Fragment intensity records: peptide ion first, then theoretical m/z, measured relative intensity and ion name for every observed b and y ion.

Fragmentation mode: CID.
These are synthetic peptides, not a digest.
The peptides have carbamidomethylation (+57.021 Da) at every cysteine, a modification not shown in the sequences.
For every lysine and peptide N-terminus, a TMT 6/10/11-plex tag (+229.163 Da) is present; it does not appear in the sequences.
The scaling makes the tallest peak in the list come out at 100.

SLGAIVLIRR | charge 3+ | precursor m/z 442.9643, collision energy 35
(175.119 26) "y1"
(222.656 1) "y3^2"
(279.198 5) "y4^2"
(317.202 1) "b1"
(328.732 13) "y5^2"
(331.220 5) "y2"
(385.274 9) "y6^2"
(420.793 3) "y7^2"
(430.286 2) "b2"
(487.308 5) "b3"
(505.845 4) "y9^2"
(557.388 13) "y4"
(558.345 42) "b4"
(576.887 100) "b9^2"
(656.457 5) "y5"
(671.429 32) "b5"
(770.497 11) "b6"
(883.581 3) "b7"
(996.665 1) "b8"

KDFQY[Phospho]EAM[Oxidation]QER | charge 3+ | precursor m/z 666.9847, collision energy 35
(294.218 2) "b1^2"
(304.162 4) "y2"
(351.731 100) "b2^2"
(425.265 14) "b3^2"
(432.220 5) "y3"
(489.295 13) "b4^2"
(579.255 2) "y4"
(587.428 5) "b1"
(610.810 12) "b5^2"
(649.250 11) "y9^2"
(650.293 12) "y5"
(675.331 12) "b6^2"
(702.455 5) "b2"
(710.849 18) "b7^2"
(779.335 3) "y6"
(784.367 11) "b8^2"
(848.396 7) "b9^2"
(849.523 5) "b3"
(912.918 18) "b10^2"
(977.582 1) "b4"
(1022.365 3) "y7"
(1297.492 15) "y9"
(1349.654 1) "b6"

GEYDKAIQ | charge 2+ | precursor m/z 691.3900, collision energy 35
(287.192 3) "b1"
(416.234 16) "b2"
(483.777 1) "y6^2"
(526.295 21) "b5^2"
(548.298 6) "y7^2"
(561.813 91) "b6^2"
(579.298 10) "b3"
(618.355 100) "b7^2"
(694.325 8) "b4"
(803.482 5) "y5"
(966.546 12) "y6"
(1051.582 3) "b5"
(1095.588 3) "y7"
(1122.620 2) "b6"
(1235.704 3) "b7"

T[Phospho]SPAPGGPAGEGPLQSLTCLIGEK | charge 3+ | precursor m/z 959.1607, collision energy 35
(376.276 52) "y1"
(411.184 5) "b1"
(474.773 5) "y6^2"
(498.216 4) "b2"
(505.318 28) "y2"
(525.297 6) "y7^2"
(562.340 100) "y3"
(581.839 7) "y8^2"
(595.269 2) "b3"
(625.355 5) "y9^2"
(666.306 77) "b4"
(675.424 30) "y4"
(689.384 7) "y10^2"
(745.926 5) "y11^2"
(763.359 6) "b5"
(788.508 20) "y5"
(794.453 14) "y12^2"
(820.380 13) "b6"
(822.963 25) "y13^2"
(877.402 27) "b7"
(887.485 13) "y14^2"
(915.995 34) "y15^2"
(948.539 11) "y6"
(974.455 4) "b8"
(1000.040 10) "y17^2"
(1028.551 15) "y18^2"
(1045.492 27) "b9"
(1049.586 23) "y7"
(1057.062 7) "y19^2"
(1102.513 12) "b10"
(1105.588 82) "y20^2"
(1141.107 5) "y21^2"
(1162.670 8) "y8"
(1189.633 7) "y22^2"
(1231.556 35) "b11"
(1233.149 9) "y23^2"
(1249.702 22) "y9"
(1288.577 12) "b12"
(1377.761 5) "y10"
(1385.630 2) "b13"
(1498.714 5) "b14"
(1587.898 4) "y12"
(1626.773 6) "b15"
(1644.919 2) "y13"
(1826.889 2) "b17"

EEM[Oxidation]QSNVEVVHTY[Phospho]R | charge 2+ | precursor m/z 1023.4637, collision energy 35
(359.213 10) "b1"
(418.149 6) "y2"
(488.255 22) "b2"
(519.196 13) "y3"
(635.291 4) "b3"
(656.255 49) "y4"
(755.324 34) "y5"
(763.349 8) "b4"
(764.369 5) "b11^2"
(814.893 4) "b12^2"
(844.361 1) "y13^2"
(850.381 6) "b5"
(854.392 28) "y6"
(936.408 6) "b13^2"
(964.424 20) "b6"
(983.435 100) "y7"
(1063.493 15) "b7"
(1082.503 10) "y8"
(1192.535 25) "b8"
(1196.546 8) "y9"
(1283.578 14) "y10"
(1291.604 29) "b9"
(1390.672 39) "b10"
(1527.731 13) "b11"
(1558.672 7) "y12"
(1628.779 4) "b12"
(1687.715 2) "y13"
(1871.808 4) "b13"

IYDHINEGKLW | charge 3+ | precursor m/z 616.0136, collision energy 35
(318.181 3) "y2"
(343.254 3) "b1"
(379.705 100) "b4^2"
(436.247 35) "b5^2"
(488.277 11) "y6^2"
(493.269 54) "b6^2"
(506.318 3) "b2"
(544.819 11) "y7^2"
(557.790 35) "b7^2"
(586.301 11) "b8^2"
(621.345 32) "b3"
(675.439 8) "y3"
(732.461 41) "y4"
(758.403 62) "b4"
(764.930 5) "b9^2"
(821.472 19) "b10^2"
(861.503 24) "y5"
(871.488 14) "b5"
(975.546 62) "y6"
(1088.630 3) "y7"

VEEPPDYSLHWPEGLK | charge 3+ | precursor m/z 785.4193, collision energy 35
(329.239 1) "b1"
(376.276 6) "y1"
(386.742 2) "y5^2"
(458.281 3) "b2"
(479.782 5) "y6^2"
(489.360 2) "y2"
(546.381 10) "y3"
(548.311 7) "y7^2"
(587.324 14) "b3"
(604.853 2) "y8^2"
(675.424 5) "y4"
(698.851 75) "b10^2"
(729.901 15) "y10^2"
(772.477 100) "y5"
(791.891 4) "b11^2"
(835.941 1) "y12^2"
(840.417 3) "b12^2"
(884.467 11) "y13^2"
(896.456 21) "b6"
(904.938 4) "b13^2"
(933.449 1) "b14^2"
(948.988 2) "y14^2"
(958.556 26) "y6"
(989.991 4) "b15^2"
(1013.510 1) "y15^2"
(1059.520 3) "b7"
(1095.615 3) "y7"
(1146.552 5) "b8"
(1259.636 36) "b9"
(1396.695 2) "b10"

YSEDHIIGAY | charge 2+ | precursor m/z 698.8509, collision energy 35
(253.118 2) "y2"
(310.140 2) "y3"
(423.224 11) "y4"
(431.201 99) "b5^2"
(487.743 87) "b6^2"
(536.308 3) "y5"
(544.285 68) "b7^2"
(572.795 100) "b8^2"
(608.314 74) "b9^2"
(609.308 46) "b3"
(673.367 2) "y6"
(724.335 19) "b4"
(788.394 2) "y7"
(861.394 27) "b5"
(974.478 32) "b6"
(1087.562 3) "b7"